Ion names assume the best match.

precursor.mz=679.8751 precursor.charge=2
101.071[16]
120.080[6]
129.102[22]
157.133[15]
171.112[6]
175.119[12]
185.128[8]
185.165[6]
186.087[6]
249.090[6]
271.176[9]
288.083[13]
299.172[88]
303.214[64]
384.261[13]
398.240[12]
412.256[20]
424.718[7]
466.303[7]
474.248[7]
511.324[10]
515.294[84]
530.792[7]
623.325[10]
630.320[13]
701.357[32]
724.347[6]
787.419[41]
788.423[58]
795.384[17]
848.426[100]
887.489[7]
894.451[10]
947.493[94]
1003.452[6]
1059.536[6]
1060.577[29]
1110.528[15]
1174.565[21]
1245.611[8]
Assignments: 101.071 [Imm-Q] | 120.080 [Imm-F] | 171.112 [b2] | 175.119 [y1] | 186.087 [internal GQ] | 271.176 [a3] | 299.172 [b3] | 303.214 [y2] | 384.261 [a4] | 398.240 [internal GQIV] | 412.256 [b4] | 424.718 [y7²⁺] | 474.248 [y8²⁺] | 511.324 [b5] | 515.294 [y4] | 530.792 [y9²⁺] | 630.320 [y5] | 701.357 [y6] | 848.426 [y7] | 947.493 [y8] | 1060.577 [y9]
ID: LGQIVFADPDKR, probability 99%
PTMs: none
Calculated mass: 1357.7354 Da
Precursor mass error: +0.2 ppm
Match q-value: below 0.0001
Precursor neutral mass: 1357.736 Da

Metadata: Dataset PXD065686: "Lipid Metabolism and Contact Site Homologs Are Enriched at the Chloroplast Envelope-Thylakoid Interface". The sample was sourced from Lathyrus oleraceus. Pea chloroplasts were lysed, and membranes were separated on discontinuous then continuous sucrose gradients. Fractions were TCA-precipitated, gel-loaded and digested in-gel with trypsin. Peptides were run by nano-LC-MS/MS on a CSH C18 column with an Orbitrap Eclipse and searched with Mascot. The protease here was trypsin. Data were collected on Orbitrap Eclipse.